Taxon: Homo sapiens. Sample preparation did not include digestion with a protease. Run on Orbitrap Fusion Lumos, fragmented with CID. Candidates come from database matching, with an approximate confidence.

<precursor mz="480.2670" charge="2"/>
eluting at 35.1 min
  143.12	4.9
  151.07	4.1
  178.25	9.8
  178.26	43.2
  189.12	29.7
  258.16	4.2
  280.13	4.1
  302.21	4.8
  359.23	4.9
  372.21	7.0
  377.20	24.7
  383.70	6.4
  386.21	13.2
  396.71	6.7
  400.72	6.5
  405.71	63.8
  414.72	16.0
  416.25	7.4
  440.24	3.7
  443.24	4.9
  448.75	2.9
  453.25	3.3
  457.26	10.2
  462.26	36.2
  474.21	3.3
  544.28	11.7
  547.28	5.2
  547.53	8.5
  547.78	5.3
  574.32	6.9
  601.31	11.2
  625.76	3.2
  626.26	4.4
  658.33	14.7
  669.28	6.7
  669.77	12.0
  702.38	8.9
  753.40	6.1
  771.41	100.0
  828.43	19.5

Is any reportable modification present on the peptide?
No modifications to list.

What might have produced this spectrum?
#1 TRGAGTGGLGL (0.99)

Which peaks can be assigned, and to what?
189.12 = y2+, 258.16 = b2+, 302.21 = y3+, 359.23 = y4+, 377.20 = b9-H2O++, 386.21 = b4+, 405.71 = b10-H2O++, 414.72 = b10++, 416.25 = y5+, 443.24 = b5+, 544.28 = b6+, 574.32 = y7+, 601.31 = b7+, 658.33 = b8+, 702.38 = y9+, 753.40 = b9-H2O+, 771.41 = b9+, 828.43 = b10+

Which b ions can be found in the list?
b2, b4, b5, b6, b7, b8, b9 and b10.

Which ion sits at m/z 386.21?
What appears at m/z 386.21 is b4+, namely the first 4 residues (TRGA), charge 1+.